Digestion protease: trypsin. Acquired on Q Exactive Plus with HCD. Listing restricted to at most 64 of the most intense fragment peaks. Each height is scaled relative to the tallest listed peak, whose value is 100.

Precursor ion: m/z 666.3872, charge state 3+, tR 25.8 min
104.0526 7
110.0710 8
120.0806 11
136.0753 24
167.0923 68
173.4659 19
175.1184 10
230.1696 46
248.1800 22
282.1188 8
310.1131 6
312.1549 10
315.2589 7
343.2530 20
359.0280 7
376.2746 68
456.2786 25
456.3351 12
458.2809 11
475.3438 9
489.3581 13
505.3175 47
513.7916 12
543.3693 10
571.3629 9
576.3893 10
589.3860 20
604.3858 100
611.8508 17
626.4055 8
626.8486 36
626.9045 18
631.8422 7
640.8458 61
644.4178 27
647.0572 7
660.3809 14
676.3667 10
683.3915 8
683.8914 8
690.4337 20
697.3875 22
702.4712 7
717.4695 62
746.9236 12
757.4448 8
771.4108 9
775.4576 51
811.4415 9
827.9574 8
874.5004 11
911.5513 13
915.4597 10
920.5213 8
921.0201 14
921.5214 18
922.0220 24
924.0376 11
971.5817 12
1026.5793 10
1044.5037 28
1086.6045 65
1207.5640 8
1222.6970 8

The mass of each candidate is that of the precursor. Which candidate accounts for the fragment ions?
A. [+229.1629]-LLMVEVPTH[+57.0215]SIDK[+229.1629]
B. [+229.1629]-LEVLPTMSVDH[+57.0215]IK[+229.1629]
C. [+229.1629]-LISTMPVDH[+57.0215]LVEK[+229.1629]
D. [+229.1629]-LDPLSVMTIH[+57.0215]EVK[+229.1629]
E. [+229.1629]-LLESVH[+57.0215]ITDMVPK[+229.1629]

C fits best.

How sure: 0.90
Fragment assignments: immonium M 104.0526 | immonium H 110.0710 | intact tag 230.1696 | internal-DH[+57.0215]-CO 282.1188 | internal-DH[+57.0215] 310.1131 | internal-PVD 312.1549 | a1 315.2589 | b1 343.2530 | y1 376.2746 | y5^2 456.2786 | b2 456.3351 | y2 505.3175 | y6^2 513.7916 | b3 543.3693 | y3 604.3858 | y8^2 611.8508 | b4-H2O 626.4055 | b9-H2O^2 631.8422 | b9^2 640.8458 | b4 644.4178 | precursor-H2O^3 660.3809 | b10^2 697.3875 | y4 717.4695 | b11^2 746.9236 | b5-H2O 757.4448 | y11^2 771.4108 | b5 775.4576 | b12^2 811.4415 | y12^2 827.9574 | y5 911.5513 | b7 971.5817 | y6 1026.5793 | b8 1086.6045 | y8 1222.6970